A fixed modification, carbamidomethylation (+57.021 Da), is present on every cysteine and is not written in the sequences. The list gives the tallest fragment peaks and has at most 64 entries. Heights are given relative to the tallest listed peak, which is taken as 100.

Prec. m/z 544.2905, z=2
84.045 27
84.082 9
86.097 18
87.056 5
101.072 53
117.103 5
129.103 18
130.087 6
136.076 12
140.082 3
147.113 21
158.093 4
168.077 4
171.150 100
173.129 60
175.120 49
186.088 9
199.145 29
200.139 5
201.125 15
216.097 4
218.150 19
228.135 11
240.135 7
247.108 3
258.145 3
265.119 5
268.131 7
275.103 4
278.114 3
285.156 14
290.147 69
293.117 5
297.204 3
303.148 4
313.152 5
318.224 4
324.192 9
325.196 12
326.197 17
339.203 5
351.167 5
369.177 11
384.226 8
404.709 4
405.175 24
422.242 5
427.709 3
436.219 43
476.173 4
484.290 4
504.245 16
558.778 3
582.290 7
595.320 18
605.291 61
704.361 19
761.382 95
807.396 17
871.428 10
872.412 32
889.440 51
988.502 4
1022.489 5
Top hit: VVQGVTVDDR
Conf.: confident
PTMs: none; Elemental formula: C45H78N14O17; Calculated monoisotopic mass: 1086.5669 Da; Precursor mass error: -0.5 ppm; Matched intensity: 74%; Bond coverage: 9 of 9; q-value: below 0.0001; Protein's organism: Gibberella zeae; Neutral mass: 1086.566 Da
Matched peaks: 171.150: a2; 761.382: y7; 290.147: y2; 605.291: y5; 173.129: VT-CO internal; 101.072: immonium Q; 889.440: y8; 175.120: y1; 436.219: y8-H2O^2; 872.412: y8-NH3; 199.145: b2; 84.045: immonium Q-NH3; 405.175: y3; 704.361: y6; 504.245: y4; 201.125: VT internal; 285.156: VQG internal; 228.135: VQ internal; 871.428: y8-H2O; 186.088: QG internal; 384.226: b4; 240.135: GVT-H2O internal; 200.139: VQ-CO internal; 988.502: y9; 303.148: y5^2; 158.093: y1-NH3; 258.145: GVT internal

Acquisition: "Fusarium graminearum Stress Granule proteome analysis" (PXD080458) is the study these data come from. The biological material was derived from Fusarium graminearum. Stress granule-enriched fraction separated by SDS-PAGE; bands excised and trypsin digested; EASY-nLC-1000 with PepMap C18, 90 min gradient; Q Exactive, positive mode, data-dependent top-10 HCD. The sample: extract: stress granule-enriched fraction. Proteolysis was carried out with trypsin. Instrument of acquisition: Q Exactive.